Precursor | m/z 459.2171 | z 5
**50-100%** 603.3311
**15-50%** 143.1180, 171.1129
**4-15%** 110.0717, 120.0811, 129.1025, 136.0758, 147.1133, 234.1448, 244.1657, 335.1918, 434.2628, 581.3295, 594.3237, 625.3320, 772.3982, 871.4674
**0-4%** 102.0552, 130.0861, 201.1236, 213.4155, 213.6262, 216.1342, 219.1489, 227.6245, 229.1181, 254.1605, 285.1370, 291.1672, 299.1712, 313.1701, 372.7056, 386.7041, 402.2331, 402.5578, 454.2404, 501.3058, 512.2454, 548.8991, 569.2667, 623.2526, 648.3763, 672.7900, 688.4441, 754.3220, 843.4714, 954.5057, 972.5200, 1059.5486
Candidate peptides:
  PRAEDSGEYHCVYHFVSAPK 0.99
Mods: none | Formula: C102H146N28O31S | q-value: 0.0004 | Protein: Neuroplastin (Nptn, P97300) | Position in protein: 207-226 | Species: Mus musculus | Order not shown by the fragments: P1-R2, A3-E4, S6-C11, S17-A18
Identified fragments: 102.0552 is immonium E | 110.0717 is immonium H | 120.0811 is immonium F | 129.1025 is y1-H2O | 130.0861 is y1-NH3 | 136.0758 is immonium Y | 147.1133 is y1 | 227.6245 is b4^2 | 244.1657 is y2 | 254.1605 is b2 | 285.1370 is b5^2 | 402.2331 is y4 | 454.2404 is b4 | 501.3058 is y5 | 548.8991 is b14^3 | 569.2667 is b5 | 623.2526 is b11^2 | 648.3763 is y6 | 672.7900 is b12^2 | 754.3220 is b13^2

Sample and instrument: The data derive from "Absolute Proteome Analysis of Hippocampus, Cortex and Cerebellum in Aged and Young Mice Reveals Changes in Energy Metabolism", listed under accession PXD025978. The sample derives from Mus musculus. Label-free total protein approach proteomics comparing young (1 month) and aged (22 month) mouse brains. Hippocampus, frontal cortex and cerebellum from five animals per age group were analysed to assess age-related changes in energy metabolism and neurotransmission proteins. The sample: strain: C57BL/10J; extract: SDS lysate, MED FASP LysC and trypsin digest. enzyme=trypsin. Which instrument and fragmentation? Q Exactive HF and HCD.